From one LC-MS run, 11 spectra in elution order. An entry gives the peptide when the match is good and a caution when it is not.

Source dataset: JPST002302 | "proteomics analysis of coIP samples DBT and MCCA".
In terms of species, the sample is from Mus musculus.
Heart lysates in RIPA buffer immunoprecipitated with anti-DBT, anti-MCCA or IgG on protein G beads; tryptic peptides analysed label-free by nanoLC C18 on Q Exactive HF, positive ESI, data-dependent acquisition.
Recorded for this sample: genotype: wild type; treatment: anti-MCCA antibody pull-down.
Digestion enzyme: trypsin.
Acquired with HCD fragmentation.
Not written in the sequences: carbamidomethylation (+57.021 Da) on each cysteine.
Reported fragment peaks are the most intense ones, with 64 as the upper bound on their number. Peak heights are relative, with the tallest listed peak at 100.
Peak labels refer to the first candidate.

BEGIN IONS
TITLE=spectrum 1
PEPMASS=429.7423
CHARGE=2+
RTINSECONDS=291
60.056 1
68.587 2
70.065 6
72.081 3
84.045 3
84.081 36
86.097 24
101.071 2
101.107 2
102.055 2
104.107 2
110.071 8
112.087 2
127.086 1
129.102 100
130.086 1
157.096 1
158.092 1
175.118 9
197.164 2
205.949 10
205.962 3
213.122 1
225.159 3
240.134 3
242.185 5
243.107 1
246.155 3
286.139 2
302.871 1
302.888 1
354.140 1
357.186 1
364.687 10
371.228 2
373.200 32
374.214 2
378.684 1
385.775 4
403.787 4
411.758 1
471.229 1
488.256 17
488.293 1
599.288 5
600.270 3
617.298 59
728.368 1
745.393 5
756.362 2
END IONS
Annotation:
m/z 175.118: y1 +R
m/z 246.155: y2 +A
m/z 374.214: y3 +Q
m/z 488.256: y4 +N
m/z 617.298: y5 +E
m/z 745.393: y6 +K
m/z 373.200: y6^2
m/z 242.185: b2 +LK
m/z 371.228: b3 +E
m/z 158.092: y1-NH3
m/z 357.186: y3-NH3
m/z 471.229: y4-NH3
m/z 599.288: y5-H2O
m/z 600.270: y5-NH3
m/z 728.368: y6-NH3
m/z 364.687: y6-NH3^2
m/z 225.159: b2-NH3
m/z 243.107: int. NQ
m/z 84.045: imm E-H2O
m/z 84.081: imm K-NH3
m/z 86.097: imm L/I
m/z 101.071: imm Q
m/z 101.107: imm K
m/z 102.055: imm E
m/z 112.087: imm R-NH3
Putative peptide: LKENQAR - confident, 99%
Precursor mass error: -2.2 ppm; Intensity explained: 59%; Bonds covered: 6 of 6; Species: Mus musculus

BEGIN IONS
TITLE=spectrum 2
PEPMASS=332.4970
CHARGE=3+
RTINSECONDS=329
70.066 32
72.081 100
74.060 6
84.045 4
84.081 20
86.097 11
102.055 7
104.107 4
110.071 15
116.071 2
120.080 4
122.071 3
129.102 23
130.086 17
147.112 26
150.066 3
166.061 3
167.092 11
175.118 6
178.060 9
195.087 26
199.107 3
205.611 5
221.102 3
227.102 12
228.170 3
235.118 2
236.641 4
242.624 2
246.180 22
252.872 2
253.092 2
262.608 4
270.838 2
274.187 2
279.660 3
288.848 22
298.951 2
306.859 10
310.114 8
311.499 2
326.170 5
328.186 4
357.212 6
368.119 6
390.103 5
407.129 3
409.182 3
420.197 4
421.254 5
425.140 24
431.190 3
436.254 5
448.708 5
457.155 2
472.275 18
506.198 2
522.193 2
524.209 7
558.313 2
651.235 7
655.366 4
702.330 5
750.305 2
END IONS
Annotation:
m/z 147.112: y1 +K
m/z 74.060: y1^2
m/z 472.275: y4 +PVE
m/z 236.641: y4^2
m/z 409.182: b4
m/z 524.209: b5 +D
m/z 262.608: b5^2
m/z 129.102: y1-H2O
m/z 130.086: y1-NH3
m/z 357.212: y3-H2O
m/z 506.198: b5-H2O
m/z 326.170: int. PVE
m/z 70.066: imm P
m/z 72.081: imm V
m/z 84.045: imm E-H2O
m/z 84.081: imm K-NH3
m/z 102.055: imm E
m/z 110.071: imm H
Putative peptide: AAHEDPVEK - tentative, 50%; else AAHEDPEVK - doubtful, 30%
The order of two neighbouring residues is in doubt.

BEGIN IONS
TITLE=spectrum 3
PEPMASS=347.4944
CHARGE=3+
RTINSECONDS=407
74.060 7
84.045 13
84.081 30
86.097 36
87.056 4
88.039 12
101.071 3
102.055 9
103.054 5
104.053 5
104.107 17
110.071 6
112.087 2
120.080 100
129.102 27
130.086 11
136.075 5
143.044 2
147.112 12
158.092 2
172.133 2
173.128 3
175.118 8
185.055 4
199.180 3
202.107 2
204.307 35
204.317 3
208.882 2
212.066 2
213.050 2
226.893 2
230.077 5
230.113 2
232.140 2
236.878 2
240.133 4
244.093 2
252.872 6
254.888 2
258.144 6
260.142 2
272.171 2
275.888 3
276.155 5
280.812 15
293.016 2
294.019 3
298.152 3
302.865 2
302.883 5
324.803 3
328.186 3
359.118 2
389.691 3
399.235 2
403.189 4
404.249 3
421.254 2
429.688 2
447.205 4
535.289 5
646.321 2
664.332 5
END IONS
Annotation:
m/z 147.112: y1 +K
m/z 74.060: y1^2
m/z 276.155: y2 +E
m/z 404.249: y3 +K
m/z 535.289: y4 +M
m/z 664.332: y5 +E
m/z 389.691: y6^2 +N
m/z 447.205: y7^2 +D
m/z 129.102: y1-H2O
m/z 130.086: y1-NH3
m/z 258.144: y2-H2O
m/z 646.321: y5-H2O
m/z 359.118: int. DNE
m/z 84.045: imm E-H2O
m/z 84.081: imm K-NH3
m/z 87.056: imm N
m/z 88.039: imm D
m/z 102.055: imm E
m/z 104.053: imm M
m/z 120.080: imm F
Putative peptide: FDNEMKEK - confident, 99%
Precursor mass error: -3.0 ppm; Intensity explained: 54%; Bonds covered: 7 of 7; Species: Mus musculus

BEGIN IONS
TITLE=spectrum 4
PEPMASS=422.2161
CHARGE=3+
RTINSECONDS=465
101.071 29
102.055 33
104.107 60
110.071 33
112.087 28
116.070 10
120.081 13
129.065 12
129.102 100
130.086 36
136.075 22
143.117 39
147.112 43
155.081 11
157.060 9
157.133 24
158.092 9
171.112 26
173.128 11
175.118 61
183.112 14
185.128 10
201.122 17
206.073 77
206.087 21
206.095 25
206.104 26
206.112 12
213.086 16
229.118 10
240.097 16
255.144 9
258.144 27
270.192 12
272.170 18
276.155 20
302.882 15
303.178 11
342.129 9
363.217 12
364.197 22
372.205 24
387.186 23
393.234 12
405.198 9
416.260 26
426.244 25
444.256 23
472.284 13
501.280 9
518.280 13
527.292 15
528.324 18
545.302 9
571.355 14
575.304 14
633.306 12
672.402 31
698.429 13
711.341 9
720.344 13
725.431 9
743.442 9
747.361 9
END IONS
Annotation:
m/z 147.112: y1 +K
m/z 276.155: y2 +E
m/z 405.198: y3 +E
m/z 518.280: y4 +I
m/z 633.306: y5 +D
m/z 720.344: y6 +S
m/z 270.192: b2 +RL
m/z 444.256: b4 +SS
m/z 545.302: b5 +T
m/z 747.361: b7 +SD
m/z 129.102: y1-H2O
m/z 130.086: y1-NH3
m/z 258.144: y2-H2O
m/z 387.186: y3-H2O
m/z 426.244: b4-H2O
m/z 527.292: b5-H2O
m/z 416.260: a4
m/z 102.055: imm E
m/z 112.087: imm R-NH3
Putative peptide: RLSSTSDIEEK - confident, 99%
Precursor mass error: -3.3 ppm; Intensity explained: 35%; Bonds covered: 8 of 10; Species: Mus musculus

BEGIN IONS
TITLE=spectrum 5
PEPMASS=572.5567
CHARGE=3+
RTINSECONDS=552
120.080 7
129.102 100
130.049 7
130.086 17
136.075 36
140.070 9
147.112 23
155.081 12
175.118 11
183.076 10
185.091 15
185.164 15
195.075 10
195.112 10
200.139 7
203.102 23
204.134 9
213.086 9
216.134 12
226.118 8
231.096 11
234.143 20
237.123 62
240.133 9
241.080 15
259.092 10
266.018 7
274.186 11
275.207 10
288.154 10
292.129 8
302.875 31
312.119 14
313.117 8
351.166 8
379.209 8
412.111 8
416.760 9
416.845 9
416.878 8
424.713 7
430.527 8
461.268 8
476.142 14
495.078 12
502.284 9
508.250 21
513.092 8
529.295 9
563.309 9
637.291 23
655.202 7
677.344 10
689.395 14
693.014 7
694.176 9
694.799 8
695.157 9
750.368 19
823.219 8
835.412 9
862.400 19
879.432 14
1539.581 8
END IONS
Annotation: no assignments
Putative peptide: none found

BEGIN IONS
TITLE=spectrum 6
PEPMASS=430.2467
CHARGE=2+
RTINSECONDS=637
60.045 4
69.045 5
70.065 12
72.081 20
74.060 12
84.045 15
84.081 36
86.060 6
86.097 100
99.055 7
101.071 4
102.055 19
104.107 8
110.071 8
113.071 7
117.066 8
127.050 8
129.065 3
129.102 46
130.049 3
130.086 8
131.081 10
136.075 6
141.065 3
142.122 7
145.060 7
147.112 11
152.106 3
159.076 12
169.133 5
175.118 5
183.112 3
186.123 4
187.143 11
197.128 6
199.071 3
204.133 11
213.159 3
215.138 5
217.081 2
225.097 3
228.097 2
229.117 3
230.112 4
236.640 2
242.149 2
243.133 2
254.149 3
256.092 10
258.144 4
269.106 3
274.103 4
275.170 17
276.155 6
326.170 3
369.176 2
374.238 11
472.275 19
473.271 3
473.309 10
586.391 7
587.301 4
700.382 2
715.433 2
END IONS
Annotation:
m/z 147.112: y1 +K
m/z 204.133: y2 +G
m/z 275.170: y3 +A
m/z 374.238: y4 +V
m/z 473.309: y5 +V
m/z 586.391: y6 +L
m/z 715.433: y7 +E
m/z 145.060: b2 +GS
m/z 274.103: b3 +E
m/z 129.102: y1-H2O
m/z 130.086: y1-NH3
m/z 186.123: y2-H2O
m/z 258.144: y3-NH3
m/z 127.050: b2-H2O
m/z 256.092: b3-H2O
m/z 369.176: b4-H2O
m/z 117.066: a2
m/z 101.071: int. AG-CO
m/z 129.065: int. AG
m/z 199.071: int. SE-H2O
m/z 213.159: int. LV
m/z 215.138: int. EL-CO
m/z 217.081: int. SE
m/z 243.133: int. EL
m/z 60.045: imm S
m/z 72.081: imm V
m/z 84.045: imm E-H2O
m/z 84.081: imm K-NH3
m/z 86.097: imm L/I
m/z 102.055: imm E
Putative peptide: GSELVVAGK - tentative, 60%; else GSEIVVAGK - doubtful, 35%
The I/L forms fit the peaks equally well.

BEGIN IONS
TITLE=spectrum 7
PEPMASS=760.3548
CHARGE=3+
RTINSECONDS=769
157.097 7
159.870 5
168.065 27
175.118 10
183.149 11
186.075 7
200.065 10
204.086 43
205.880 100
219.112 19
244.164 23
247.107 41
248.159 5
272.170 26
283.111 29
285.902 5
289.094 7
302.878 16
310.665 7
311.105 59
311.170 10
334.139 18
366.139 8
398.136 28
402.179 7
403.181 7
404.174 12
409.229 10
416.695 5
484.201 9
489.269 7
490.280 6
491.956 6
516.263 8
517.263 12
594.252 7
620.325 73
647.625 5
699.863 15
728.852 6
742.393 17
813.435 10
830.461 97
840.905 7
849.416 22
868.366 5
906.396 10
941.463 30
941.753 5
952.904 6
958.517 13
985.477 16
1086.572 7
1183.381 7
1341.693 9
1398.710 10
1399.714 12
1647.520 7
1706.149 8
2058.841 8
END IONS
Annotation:
m/z 175.118: y1 +R
m/z 272.170: y2 +P
m/z 409.229: y3 +H
m/z 620.325: y5 +PN
m/z 310.665: y5^2
m/z 830.461: y7 +PL
m/z 958.517: y8 +Q
m/z 1086.572: y9 +Q
m/z 1341.693: y12 +PAS
m/z 1398.710: y13 +G
m/z 699.863: y13^2
m/z 849.416: y16^2 +PSD
m/z 941.463: y18^2 +PS
m/z 311.105: b2 +M[Oxidation]Y
m/z 398.136: b3 +S
m/z 813.435: y7-NH3
m/z 840.905: y16-NH3^2
m/z 247.107: b2-CH4SO
m/z 334.139: b3-CH4SO
m/z 283.111: a2
m/z 484.201: int. PSPSD
m/z 1399.714: y13 iso1
Putative peptide: M[Oxidation]YSPSPSDGPASQQPLPNHPR - confident, 99%
Precursor mass error: -0.5 ppm; Intensity explained: 53%; Bonds covered: 12 of 20; Species: Mus musculus

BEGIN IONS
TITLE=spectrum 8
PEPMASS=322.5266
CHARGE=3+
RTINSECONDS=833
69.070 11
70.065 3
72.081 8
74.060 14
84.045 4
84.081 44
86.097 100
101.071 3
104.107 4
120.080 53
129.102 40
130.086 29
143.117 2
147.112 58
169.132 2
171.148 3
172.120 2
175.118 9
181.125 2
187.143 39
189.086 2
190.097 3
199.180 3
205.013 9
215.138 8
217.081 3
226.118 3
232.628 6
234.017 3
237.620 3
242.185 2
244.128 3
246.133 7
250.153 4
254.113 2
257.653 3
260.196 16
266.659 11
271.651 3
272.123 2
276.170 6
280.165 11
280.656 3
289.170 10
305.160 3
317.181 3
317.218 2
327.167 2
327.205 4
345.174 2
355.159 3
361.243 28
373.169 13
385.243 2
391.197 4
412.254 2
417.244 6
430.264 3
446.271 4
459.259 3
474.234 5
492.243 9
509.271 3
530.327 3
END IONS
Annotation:
m/z 147.112: y1 +K
m/z 74.060: y1^2
m/z 260.196: y2 +L
m/z 361.243: y3 +T
m/z 181.125: y3^2
m/z 276.170: b2 +FK
m/z 391.197: b3 +D
m/z 492.243: b4 +T
m/z 129.102: y1-H2O
m/z 130.086: y1-NH3
m/z 242.185: y2-H2O
m/z 172.120: y3-H2O^2
m/z 474.234: b4-H2O
m/z 237.620: b4-H2O^2
m/z 345.174: b6-NH3^2
m/z 187.143: int. TI-CO
m/z 189.086: int. DT-CO
m/z 215.138: int. TI
m/z 217.081: int. DT
m/z 244.128: int. KD
m/z 84.081: imm K-NH3
m/z 86.097: imm L/I
m/z 120.080: imm F
Putative peptide: FKDTITLK - confident, 98%
Precursor mass error: -1.4 ppm; Intensity explained: 72%; Bonds covered: 6 of 7; Species: Mus musculus

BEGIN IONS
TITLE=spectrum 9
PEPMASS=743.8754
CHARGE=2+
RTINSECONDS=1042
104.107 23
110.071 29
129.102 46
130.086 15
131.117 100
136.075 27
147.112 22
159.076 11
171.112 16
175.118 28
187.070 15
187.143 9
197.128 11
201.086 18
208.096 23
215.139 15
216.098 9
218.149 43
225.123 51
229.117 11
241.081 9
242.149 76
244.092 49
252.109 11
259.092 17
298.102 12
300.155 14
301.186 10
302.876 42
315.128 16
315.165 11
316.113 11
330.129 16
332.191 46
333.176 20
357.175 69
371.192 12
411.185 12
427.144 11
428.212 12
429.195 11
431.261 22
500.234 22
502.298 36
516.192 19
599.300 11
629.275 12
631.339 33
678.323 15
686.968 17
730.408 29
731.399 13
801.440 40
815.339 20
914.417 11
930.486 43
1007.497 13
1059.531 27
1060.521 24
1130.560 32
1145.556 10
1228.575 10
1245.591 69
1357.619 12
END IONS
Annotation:
m/z 147.112: y1 +K
m/z 218.149: y2 +A
m/z 332.191: y3 +N
m/z 431.261: y4 +V
m/z 502.298: y5 +A
m/z 631.339: y6 +E
m/z 730.408: y7 +V
m/z 801.440: y8 +A
m/z 930.486: y9 +E
m/z 1059.531: y10 +E
m/z 1130.560: y11 +A
m/z 1245.591: y12 +D
m/z 242.149: b2 +LQ
m/z 357.175: b3 +D
m/z 428.212: b4 +A
m/z 129.102: y1-H2O
m/z 130.086: y1-NH3
m/z 315.165: y3-NH3
m/z 1228.575: y12-NH3
m/z 678.323: y13-H2O^2
m/z 225.123: b2-NH3
m/z 411.185: b4-NH3
m/z 159.076: int. DA-CO
m/z 171.112: int. AV
m/z 187.070: int. DA
m/z 201.086: int. AE
m/z 216.098: int. QD-CO
m/z 229.117: int. VE
m/z 241.081: int. EE-H2O
m/z 244.092: int. QD
m/z 259.092: int. EE
m/z 298.102: int. DAE-H2O
m/z 300.155: int. EAV
m/z 315.128: int. QDA
m/z 316.113: int. DAE
m/z 330.129: int. AEE
m/z 371.192: int. AVEA
m/z 429.195: int. EEAV
Putative peptide: LQDAEEAVEAVNAK - fairly confident, 90%
Precursor mass error: +3.5 ppm; Intensity explained: 65%; Bonds covered: 12 of 13

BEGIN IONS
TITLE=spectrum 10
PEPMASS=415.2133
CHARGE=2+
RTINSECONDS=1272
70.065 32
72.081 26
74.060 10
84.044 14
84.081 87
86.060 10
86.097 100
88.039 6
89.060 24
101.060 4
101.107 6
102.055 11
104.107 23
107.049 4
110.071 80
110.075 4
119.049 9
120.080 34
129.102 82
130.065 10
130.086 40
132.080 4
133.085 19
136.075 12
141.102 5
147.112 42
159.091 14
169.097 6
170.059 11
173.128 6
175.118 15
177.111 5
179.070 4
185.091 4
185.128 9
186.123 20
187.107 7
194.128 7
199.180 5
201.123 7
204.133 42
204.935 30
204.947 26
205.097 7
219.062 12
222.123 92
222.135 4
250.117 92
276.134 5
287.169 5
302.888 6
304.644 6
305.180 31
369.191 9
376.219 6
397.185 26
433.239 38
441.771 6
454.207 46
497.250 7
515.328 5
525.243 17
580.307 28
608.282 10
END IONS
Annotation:
m/z 147.112: y1 +K
m/z 305.180: y3 +GT
m/z 376.219: y4 +A
m/z 433.239: y5 +G
m/z 397.185: b3 +[Acetyl]-WPA
m/z 454.207: b4 +G
m/z 525.243: b5 +A
m/z 129.102: y1-H2O
m/z 130.086: y1-NH3
m/z 287.169: y3-H2O
m/z 369.191: a3
m/z 497.250: a5
m/z 70.065: imm P
m/z 74.060: imm T
m/z 84.081: imm K-NH3
m/z 101.107: imm K
m/z 159.091: imm W
Putative peptide: [Acetyl]-WPAGAGTK - fairly confident, 90%; else [Acetyl]-WPAGATGK - doubtful, 5%
The order of two neighbouring residues is in doubt.
Precursor mass error: -1.2 ppm; Intensity explained: 36%; Bonds covered: 4 of 7; Species: Mus musculus

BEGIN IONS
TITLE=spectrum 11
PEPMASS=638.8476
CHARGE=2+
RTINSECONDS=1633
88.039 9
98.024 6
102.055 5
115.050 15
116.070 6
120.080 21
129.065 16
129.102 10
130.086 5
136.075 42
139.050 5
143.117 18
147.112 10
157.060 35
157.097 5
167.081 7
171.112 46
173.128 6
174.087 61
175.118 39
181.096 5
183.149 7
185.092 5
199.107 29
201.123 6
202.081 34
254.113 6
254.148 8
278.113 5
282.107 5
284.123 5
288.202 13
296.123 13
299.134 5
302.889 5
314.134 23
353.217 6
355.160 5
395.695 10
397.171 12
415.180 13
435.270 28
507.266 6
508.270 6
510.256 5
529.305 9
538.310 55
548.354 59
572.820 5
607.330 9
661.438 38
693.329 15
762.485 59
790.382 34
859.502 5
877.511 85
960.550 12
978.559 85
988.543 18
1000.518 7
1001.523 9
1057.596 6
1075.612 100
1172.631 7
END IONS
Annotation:
m/z 175.118: y1 +R
m/z 288.202: y2 +I
m/z 435.270: y3 +F
m/z 548.354: y4 +L
m/z 661.438: y5 +I
m/z 762.485: y6 +T
m/z 877.511: y7 +D
m/z 978.559: y8 +T
m/z 1075.612: y9 +P
m/z 538.310: y9^2
m/z 202.081: b2 +NS
m/z 299.134: b3 +P
m/z 859.502: y7-H2O
m/z 960.550: y8-H2O
m/z 1057.596: y9-H2O
m/z 529.305: y9-H2O^2
m/z 572.820: y10-H2O^2
m/z 282.107: b3-NH3
m/z 174.087: a2
m/z 157.097: int. SP-CO
m/z 167.081: int. SP-H2O
m/z 171.112: int. PT-CO
m/z 181.096: int. PT-H2O
m/z 185.092: int. SP
m/z 199.107: int. PT
m/z 296.123: int. PTD-H2O
m/z 314.134: int. PTD
m/z 415.180: int. PTDT
m/z 88.039: imm D
m/z 120.080: imm F
Putative peptide: NSPTDTILFIR - confident, 99%
Precursor mass error: -1.3 ppm; Intensity explained: 70%; Bonds covered: 9 of 10; Species: Mus musculus